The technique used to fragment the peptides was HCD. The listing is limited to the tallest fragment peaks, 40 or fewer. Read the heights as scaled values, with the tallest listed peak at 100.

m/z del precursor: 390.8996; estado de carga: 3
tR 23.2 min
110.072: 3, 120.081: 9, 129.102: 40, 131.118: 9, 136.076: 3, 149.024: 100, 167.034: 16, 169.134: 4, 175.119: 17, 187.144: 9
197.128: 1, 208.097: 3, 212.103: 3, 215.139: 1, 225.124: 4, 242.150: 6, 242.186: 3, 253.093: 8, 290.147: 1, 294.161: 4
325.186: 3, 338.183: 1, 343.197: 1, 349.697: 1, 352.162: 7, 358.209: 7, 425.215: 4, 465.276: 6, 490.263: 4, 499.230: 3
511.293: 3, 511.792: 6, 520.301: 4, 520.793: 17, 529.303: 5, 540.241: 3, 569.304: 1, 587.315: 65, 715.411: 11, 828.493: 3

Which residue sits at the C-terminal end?
R (arginine).

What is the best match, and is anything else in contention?
LQTLKPVTDR (prob. 99%)

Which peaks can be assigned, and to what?
169.134 [internal PV-CO], 175.119 [y1], 187.144 [internal TL-CO], 197.128 [internal PV], 215.139 [internal TL], 225.124 [b2-NH3], 242.150 [b2], 242.186 [internal LK], 290.147 [y2], 294.161 [y5++], 325.186 [b3-H2O], 343.197 [b3], 349.697 [y6-NH3++], 358.209 [y6++], 465.276 [y8++], 490.263 [y4], 520.301 [y9-H2O++], 520.793 [y9-NH3++], 529.303 [y9++], 569.304 [y5-H2O], 587.315 [y5], 715.411 [y6], 828.493 [y7]